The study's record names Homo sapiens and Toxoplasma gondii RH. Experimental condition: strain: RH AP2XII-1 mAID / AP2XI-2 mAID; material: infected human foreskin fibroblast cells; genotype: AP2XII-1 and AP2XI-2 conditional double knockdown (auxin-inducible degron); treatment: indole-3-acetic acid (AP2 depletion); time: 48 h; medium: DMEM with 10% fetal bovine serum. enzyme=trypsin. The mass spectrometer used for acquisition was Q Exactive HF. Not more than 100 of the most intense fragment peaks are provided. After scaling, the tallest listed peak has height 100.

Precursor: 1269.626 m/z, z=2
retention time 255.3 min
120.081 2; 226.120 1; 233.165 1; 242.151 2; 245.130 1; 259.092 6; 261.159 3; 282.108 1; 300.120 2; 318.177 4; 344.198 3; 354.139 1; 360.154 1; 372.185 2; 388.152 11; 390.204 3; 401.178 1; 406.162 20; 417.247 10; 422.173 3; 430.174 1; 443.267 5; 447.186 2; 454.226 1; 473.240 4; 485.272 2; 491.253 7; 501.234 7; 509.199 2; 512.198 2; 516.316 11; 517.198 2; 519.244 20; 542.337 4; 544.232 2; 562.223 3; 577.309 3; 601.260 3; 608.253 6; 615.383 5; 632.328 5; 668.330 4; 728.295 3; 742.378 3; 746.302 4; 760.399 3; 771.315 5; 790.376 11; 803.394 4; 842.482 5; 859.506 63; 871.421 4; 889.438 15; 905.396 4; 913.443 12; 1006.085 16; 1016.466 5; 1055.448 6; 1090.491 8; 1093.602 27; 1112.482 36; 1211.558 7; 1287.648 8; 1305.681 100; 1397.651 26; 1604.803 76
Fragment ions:
261.159 y_2+
318.177 y_3+
417.247 y_4+
516.316 y_5+
615.383 y_6+
859.506 y_8+
1093.602 y_10+
1305.681 y_12+
1604.803 y_15+
259.092 b_2+
406.162 b_3+
519.244 b_4+
632.328 b_5+
760.399 b_6+
842.482 y_8-NH3+
388.152 b_3-H2O+
501.234 b_4-H2O+
742.378 b_6-H2O+
491.253 a_4+
242.151 internal IQ
245.130 internal FP
282.108 internal PSD-H2O
300.120 internal PSD
344.198 internal PFV
390.204 internal EFL
443.267 internal PFVV
447.186 internal PDSF
512.198 internal PSDPD
542.337 internal PFVVV
120.081 imm(F)
Proposed peptide: EEFLIQSSPSDPDSFPFVVVGNK
Conf.: near certain, 99%
PTMs: none | Elemental formula: C116H172N26O38 | Theoretical neutral mass: 2537.2326 Da | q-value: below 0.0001 | Measured neutral mass: 2537.237 Da